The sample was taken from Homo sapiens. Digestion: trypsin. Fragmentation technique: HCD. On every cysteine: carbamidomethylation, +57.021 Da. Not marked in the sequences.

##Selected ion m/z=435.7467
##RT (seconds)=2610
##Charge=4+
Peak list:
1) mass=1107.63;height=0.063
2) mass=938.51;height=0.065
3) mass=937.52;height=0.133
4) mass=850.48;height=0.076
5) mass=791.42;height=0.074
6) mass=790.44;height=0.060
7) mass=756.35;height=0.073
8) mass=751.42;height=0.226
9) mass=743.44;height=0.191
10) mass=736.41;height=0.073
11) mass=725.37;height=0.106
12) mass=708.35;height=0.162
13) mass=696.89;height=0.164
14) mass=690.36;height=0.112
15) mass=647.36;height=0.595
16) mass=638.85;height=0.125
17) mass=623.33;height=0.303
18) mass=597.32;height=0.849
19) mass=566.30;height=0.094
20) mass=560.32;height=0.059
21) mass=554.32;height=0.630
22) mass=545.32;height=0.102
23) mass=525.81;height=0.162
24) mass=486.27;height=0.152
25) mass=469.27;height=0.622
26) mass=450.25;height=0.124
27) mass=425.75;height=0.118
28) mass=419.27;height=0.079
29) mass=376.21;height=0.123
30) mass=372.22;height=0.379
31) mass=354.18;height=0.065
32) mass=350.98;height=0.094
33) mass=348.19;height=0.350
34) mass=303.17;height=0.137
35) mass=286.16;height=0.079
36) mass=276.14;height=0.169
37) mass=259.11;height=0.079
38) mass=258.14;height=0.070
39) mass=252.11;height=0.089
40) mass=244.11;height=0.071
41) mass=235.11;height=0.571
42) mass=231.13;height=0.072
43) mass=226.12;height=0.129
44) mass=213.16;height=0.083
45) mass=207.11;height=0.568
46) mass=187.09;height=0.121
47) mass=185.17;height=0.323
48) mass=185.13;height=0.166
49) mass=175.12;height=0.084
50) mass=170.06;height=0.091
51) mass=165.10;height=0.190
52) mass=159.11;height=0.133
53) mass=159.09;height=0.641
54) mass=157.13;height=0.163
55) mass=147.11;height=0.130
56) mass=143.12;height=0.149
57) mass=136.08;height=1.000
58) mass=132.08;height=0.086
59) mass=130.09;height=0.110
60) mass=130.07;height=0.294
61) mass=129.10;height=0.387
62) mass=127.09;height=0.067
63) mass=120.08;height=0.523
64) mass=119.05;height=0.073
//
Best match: YALVWGLSVKHNPQK
How sure: secure, 99%
Mods: none | Molecular formula: C82H126N22O20 | Monoisotopic mass: 1738.9519 Da | Error: +3.3 ppm | Explained intensity: 67% | Bond coverage: 12 of 14 | Protein: Developmentally-regulated GTP-binding protein 1 (DRG1, Q9Y295) | Protein's organism: Homo sapiens | Observed mass: 1738.958 Da | Order taken from the database: Y1-A2, P13-Q14
Labelled peaks: 136.08 imm Y, 159.09 imm W, 554.32 y10++, 469.27 y8++, 647.36 y11++, 235.11 b2, 207.11 a2, 129.10 y1-H2O, 372.22 y3, 348.19 b3, 185.17 int(LV-CO), 623.33 y5, 751.42 y6, 185.13 int(AL), 696.89 y12++, 157.13 int(AL-CO), 525.81 y9++, 486.27 y4, 937.52 y8, 147.11 y1, 226.12 int(PQ), 638.85 y11-NH3++, 376.21 y6++, 425.75 y7++, 690.36 b6, 130.09 y1-NH3, 545.32 y10-H2O++, 252.11 int(HN), 213.16 int(LV), 286.16 int(VW), 850.48 y7, 244.11 int(WG), 258.14 y2-NH3, 1107.63 y10